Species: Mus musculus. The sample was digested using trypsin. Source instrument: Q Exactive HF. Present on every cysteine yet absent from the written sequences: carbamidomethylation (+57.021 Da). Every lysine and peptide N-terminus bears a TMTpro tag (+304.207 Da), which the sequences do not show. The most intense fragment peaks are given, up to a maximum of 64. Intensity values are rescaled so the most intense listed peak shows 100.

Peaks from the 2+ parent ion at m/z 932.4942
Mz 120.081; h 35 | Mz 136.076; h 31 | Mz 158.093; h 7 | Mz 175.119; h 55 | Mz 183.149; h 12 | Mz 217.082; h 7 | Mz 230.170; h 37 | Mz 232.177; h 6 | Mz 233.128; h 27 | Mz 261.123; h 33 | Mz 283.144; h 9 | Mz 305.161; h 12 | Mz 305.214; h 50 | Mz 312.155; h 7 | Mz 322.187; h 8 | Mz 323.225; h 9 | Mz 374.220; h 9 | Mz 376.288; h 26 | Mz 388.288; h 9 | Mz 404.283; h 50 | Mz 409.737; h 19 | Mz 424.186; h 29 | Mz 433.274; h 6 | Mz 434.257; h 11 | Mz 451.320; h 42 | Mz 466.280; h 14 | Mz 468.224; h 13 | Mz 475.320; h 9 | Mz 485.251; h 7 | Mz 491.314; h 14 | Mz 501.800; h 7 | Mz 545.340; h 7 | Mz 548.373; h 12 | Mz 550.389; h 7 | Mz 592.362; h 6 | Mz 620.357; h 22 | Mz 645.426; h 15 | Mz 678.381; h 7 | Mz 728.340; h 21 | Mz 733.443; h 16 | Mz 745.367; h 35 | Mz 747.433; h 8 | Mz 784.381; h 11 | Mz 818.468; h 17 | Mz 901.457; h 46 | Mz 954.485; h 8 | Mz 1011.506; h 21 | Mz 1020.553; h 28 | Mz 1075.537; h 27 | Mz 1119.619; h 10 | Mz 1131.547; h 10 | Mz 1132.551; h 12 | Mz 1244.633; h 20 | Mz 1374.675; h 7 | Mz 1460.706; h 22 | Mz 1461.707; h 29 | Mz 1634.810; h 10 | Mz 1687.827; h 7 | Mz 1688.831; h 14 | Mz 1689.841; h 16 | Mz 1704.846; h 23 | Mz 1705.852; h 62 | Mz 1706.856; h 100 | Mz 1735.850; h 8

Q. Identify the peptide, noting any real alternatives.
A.
- VSELTEGVPYYFR, probability 99%

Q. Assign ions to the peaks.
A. {"120.081": "F immonium", "136.076": "Y immonium", "158.093": "y1-NH3", "175.119": "y1", "305.161": "y2-NH3", "305.214": "whole tag", "322.187": "y2", "376.288": "a1", "404.283": "b1", "424.186": "PYY internal", "468.224": "y3-NH3", "485.251": "y3", "491.314": "b2", "592.362": "a3", "620.357": "b3", "728.340": "y5-NH3", "733.443": "b4", "745.367": "y5", "901.457": "y7", "1020.553": "b7", "1119.619": "b8", "1131.547": "y9", "1132.551": "y9 isotope", "1244.633": "y10", "1460.706": "y12", "1461.707": "y12 isotope"}

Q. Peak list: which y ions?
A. y1, y2, y3, y5, y7, y9, y10 and y12.

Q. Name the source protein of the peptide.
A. Titin (Ttn, A2ASS6), residues 30298 to 30310.

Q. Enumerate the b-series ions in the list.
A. b1, b2, b3, b4, b7 and b8.